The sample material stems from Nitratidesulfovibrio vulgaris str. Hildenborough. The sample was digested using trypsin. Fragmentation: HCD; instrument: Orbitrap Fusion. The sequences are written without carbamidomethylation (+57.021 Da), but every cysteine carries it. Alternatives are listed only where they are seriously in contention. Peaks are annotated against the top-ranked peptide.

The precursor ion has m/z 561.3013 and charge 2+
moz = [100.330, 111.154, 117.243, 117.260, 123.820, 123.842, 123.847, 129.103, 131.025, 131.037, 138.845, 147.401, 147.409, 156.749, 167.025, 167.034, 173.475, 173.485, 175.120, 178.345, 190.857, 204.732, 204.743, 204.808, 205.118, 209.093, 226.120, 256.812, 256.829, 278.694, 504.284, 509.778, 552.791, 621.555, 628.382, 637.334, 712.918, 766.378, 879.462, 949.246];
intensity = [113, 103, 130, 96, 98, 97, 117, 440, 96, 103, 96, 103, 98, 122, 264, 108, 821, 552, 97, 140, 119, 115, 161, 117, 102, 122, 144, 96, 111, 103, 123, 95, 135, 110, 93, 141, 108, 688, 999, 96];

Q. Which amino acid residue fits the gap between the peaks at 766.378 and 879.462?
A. Delta = 113.084; match: leucine or isoleucine (L/I) (residue mass 113.084).

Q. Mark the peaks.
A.
175.120: y1
226.120: b2-NH3
504.284: y8++
552.791: precursor-NH3++
637.334: y5
766.378: y6
879.462: y7

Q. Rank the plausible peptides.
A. NKLEELGYR
Probability correct: 99%

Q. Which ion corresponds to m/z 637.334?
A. The peak at m/z 637.334 is assigned to y5, which represents the last 5 residues (ELGYR), charge 1+.